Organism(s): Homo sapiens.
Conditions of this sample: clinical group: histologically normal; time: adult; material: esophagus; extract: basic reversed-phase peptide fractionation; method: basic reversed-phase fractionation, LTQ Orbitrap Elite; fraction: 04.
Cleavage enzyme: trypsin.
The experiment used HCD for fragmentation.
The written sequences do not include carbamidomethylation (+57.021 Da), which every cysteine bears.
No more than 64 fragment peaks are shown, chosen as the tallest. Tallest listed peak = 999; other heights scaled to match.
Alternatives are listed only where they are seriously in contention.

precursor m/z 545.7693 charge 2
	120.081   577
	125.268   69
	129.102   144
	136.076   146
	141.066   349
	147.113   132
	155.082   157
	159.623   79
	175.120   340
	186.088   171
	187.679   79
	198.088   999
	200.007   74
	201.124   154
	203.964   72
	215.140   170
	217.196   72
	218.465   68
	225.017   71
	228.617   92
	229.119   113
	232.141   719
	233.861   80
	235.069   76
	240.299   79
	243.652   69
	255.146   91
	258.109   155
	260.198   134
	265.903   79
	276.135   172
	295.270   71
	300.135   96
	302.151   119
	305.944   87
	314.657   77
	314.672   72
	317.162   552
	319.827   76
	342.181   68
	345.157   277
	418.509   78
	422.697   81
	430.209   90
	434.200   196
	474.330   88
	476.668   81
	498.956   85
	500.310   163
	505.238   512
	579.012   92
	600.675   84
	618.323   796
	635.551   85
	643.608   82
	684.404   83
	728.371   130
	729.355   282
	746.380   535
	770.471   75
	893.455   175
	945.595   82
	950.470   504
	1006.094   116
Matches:
- [+43.0058]-PGFQLASDGR	99%
Mods: carbamylation on the N-terminus
Formula: C46H71N15O16
Matched intensity: 60%
Backbone bonds with an ion: 8 of 9
Protein: Fibrillin-1 (FBN1, P35555)
Protein positions: 600-609
Observed mass: 1089.524 Da
Order taken from the database: S7-D8
Interpreted peaks: 120.081 is imm. F, 141.066 is b1, 175.120 is y1, 198.088 is b2, 232.141 is y2, 276.135 is internal-FQ, 317.162 is a3, 345.157 is b3, 434.200 is y4, 505.238 is y5, 618.323 is y6, 728.371 is y7-18, 729.355 is y7-17, 746.380 is y7, 893.455 is y8, 950.470 is y9